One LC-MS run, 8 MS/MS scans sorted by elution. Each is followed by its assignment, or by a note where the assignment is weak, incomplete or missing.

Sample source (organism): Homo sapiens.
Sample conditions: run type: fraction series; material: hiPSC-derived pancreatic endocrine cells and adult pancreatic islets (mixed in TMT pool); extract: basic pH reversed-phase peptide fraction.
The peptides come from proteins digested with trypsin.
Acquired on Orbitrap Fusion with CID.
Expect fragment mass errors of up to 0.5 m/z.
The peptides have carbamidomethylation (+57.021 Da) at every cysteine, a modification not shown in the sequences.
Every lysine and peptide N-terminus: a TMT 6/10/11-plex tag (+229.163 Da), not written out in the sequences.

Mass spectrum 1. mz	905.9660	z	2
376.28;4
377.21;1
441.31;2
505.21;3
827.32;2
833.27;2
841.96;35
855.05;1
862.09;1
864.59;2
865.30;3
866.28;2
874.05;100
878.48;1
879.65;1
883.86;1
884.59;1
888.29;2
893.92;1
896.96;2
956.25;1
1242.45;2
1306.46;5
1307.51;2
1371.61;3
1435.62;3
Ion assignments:
- 376.28: y1
- 505.21: b2
- 1306.46: y10
- 1307.51: y10 iso1
- 1435.62: b11
Best candidate: M[+15.9949]QPGPVFGNM[+15.9949]DK (strong, 90%)
Cleavages seen: 2 of 11; Protein's organism: Homo sapiens

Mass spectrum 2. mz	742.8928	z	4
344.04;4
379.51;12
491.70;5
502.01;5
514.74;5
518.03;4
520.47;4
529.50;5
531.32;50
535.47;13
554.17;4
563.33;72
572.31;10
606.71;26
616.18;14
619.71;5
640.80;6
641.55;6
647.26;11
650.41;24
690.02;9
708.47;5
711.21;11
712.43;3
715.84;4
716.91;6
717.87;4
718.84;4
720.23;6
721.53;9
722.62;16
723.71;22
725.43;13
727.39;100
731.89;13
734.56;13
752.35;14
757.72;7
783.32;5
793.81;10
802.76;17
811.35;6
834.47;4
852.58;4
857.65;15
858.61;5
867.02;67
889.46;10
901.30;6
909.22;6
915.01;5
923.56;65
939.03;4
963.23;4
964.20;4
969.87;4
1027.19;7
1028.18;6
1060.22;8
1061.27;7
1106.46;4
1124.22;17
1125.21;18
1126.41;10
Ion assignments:
- 379.51: b3++
- 606.71: b7++
- 723.71: b9++
- 752.35: b10++
- 757.72: b3
- 783.32: y6
- 802.76: b11++
- 857.65: b12-H2O++
Best candidate: KVAPQNDSFGTQLPPM[+15.9949]HQQQSR (very strong, 99%)
Cleavages seen: 6 of 21; Protein's organism: Homo sapiens

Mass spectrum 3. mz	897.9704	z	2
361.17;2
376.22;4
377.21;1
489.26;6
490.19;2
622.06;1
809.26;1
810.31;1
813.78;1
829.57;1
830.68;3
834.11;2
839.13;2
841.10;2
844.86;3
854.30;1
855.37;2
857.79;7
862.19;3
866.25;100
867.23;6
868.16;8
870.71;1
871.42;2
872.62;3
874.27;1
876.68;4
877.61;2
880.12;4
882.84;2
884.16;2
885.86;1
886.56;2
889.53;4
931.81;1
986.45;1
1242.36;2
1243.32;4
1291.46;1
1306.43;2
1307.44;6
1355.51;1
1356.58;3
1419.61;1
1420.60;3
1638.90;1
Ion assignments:
- 376.22: y1
- 377.21: y1 iso1
- 489.26: b2
- 490.19: b2 iso1
- 986.45: b7
- 1306.43: y10
- 1419.61: b11
Best candidate: MQPGPVFGNM[+15.9949]DK (strong, 90%)
Cleavages seen: 3 of 11; Protein's organism: Homo sapiens

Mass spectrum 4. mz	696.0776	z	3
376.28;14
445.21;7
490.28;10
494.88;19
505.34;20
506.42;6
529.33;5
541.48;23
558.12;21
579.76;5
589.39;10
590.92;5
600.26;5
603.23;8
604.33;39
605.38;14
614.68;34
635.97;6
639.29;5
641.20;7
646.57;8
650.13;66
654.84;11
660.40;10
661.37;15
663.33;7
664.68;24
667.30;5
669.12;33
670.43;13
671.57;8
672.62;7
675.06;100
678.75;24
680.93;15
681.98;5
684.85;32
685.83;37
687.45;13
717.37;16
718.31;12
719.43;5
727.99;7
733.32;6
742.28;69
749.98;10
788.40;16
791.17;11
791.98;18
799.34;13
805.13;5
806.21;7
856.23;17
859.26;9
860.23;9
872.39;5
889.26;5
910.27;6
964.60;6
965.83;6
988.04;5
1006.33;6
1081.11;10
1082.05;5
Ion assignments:
- 376.28: y1
- 505.34: y2
- 506.42: y2 iso1
- 529.33: b8++
- 558.12: b9++
- 604.33: y3
- 605.38: y3 iso1
- 614.68: b10++
- 639.29: b4-NH3
- 650.13: b11++
- 685.83: b12++
- 717.37: y4
- 742.28: b13++
- 788.40: y5
- 856.23: b15++
- 859.26: y6
Best candidate: RAAQLCGAGLAAIVEK (very strong, 99%)
Cleavages seen: 8 of 15; Protein's organism: Homo sapiens

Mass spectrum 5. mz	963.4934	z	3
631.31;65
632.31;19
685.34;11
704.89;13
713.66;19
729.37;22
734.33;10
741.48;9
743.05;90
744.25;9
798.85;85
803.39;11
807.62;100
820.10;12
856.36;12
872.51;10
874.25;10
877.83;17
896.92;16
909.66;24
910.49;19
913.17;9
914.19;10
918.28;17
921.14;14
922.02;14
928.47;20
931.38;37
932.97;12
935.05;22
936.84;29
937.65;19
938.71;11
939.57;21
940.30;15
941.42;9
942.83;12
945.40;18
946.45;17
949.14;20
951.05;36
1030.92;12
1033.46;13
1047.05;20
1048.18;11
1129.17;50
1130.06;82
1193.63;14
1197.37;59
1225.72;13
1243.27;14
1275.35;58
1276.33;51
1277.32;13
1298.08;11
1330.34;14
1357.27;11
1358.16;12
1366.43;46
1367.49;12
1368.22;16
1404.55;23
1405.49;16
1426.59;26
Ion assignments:
- 631.31: y7
- 632.31: y7 iso1
- 743.05: y13++
- 807.62: y14++ or b12++
- 918.28: b6
- 1130.06: b16++
- 1193.63: b18++
- 1243.27: b19++
- 1275.35: b9
- 1276.33: b9 iso1
- 1404.55: b10
- 1405.49: b10 iso1
Best candidate: GEWCGVELDEPLGKNDGAVAGTR (strong, 90%)
Cleavages seen: 6 of 22

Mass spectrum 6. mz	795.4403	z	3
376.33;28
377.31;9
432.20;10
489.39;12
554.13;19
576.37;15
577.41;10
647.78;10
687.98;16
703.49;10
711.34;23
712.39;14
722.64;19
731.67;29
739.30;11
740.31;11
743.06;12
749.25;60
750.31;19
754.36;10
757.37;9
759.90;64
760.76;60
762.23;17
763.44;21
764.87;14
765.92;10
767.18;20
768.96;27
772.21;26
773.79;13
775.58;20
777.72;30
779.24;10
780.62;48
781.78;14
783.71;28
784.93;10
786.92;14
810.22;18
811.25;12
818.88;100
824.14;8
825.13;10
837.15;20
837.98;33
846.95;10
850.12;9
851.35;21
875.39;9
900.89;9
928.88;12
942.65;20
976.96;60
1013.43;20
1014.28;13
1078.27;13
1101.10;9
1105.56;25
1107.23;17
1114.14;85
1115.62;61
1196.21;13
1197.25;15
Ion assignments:
- 687.98: b8++
- 711.34: y5
- 712.39: y5 iso1
- 731.67: b9++
- 749.25: b4
- 750.31: b4 iso1
- 780.62: b10++
- 818.88: y12++
- 942.65: b13++
- 1105.56: b15++
Best candidate: EFQDKGPNSVLPLYYR (very strong, 98%)
Cleavages seen: 7 of 15; Protein's organism: Homo sapiens

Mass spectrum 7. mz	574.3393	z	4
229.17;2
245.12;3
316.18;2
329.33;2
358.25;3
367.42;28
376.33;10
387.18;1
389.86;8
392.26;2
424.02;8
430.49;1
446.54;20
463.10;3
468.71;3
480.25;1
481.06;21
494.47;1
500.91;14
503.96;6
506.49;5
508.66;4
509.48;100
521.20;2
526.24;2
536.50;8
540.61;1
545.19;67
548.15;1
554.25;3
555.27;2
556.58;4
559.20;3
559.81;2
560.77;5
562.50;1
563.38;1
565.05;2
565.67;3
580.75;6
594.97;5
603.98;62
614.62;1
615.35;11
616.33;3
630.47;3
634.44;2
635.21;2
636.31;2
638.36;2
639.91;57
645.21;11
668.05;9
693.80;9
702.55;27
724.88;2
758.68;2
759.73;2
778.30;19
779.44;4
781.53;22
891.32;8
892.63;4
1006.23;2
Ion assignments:
- 358.25: y1-H2O
- 367.42: y2++
- 376.33: y1
- 389.86: b5++
- 424.02: y3++
- 446.54: b6++
- 468.71: y9+++
- 481.06: y4++
- 503.96: b7++
- 506.49: y10+++
- 509.48: y5++
- 545.19: y6++
- 559.20: b8-H2O++
- 560.77: y11+++
- 594.97: b9-H2O++
- 603.98: b9++
- 615.35: b4
- 616.33: b4 iso1
- 630.47: b10-H2O++
- 645.21: y8++ or y14-H2O+++
- 668.05: b11++
- 693.80: y9-NH3++ or y9-H2O++
- 702.55: y9++
- 778.30: b5
- 779.44: b5 iso1
- 781.53: b13++
- 891.32: b6
Best candidate: NSIAYLDEAAGNLKK (very strong, 99%)
Cleavages seen: 10 of 14; Protein's organism: Homo sapiens

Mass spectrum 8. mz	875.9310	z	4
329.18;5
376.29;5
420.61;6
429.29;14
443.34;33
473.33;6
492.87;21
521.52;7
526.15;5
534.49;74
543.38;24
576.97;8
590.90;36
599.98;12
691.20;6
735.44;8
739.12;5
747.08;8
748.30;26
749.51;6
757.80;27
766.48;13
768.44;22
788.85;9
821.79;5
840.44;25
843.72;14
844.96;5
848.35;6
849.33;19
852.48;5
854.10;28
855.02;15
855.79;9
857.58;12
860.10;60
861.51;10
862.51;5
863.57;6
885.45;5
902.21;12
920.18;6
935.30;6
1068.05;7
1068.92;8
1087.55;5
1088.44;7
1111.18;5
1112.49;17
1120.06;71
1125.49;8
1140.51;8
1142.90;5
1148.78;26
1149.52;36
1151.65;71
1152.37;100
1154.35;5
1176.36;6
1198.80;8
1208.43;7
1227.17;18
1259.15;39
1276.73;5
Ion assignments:
- 443.34: b6++
- 492.87: b7++
- 543.38: b8++
- 599.98: b9++
- 691.20: b4
- 748.30: b5
- 768.44: y17+++
- 857.58: a6
- 885.45: b6
- 1140.51: y9-H2O
- 1152.37: y17++
- 1198.80: b9
- 1259.15: y19++
Best candidate: FLSNGHVTIPGQQDKDM[+15.9949]FQETM[+15.9949]EAMR (weak, 50%) or FLSNGHVTIPGQQDKDM[+15.9949]FQETMEAM[+15.9949]R (very weak, 25%) or FLSNGHVTIPGQQDKDMFQETM[+15.9949]EAM[+15.9949]R (very weak, 15%)
The site of the modification is ambiguous.
Protein's organism: Homo sapiens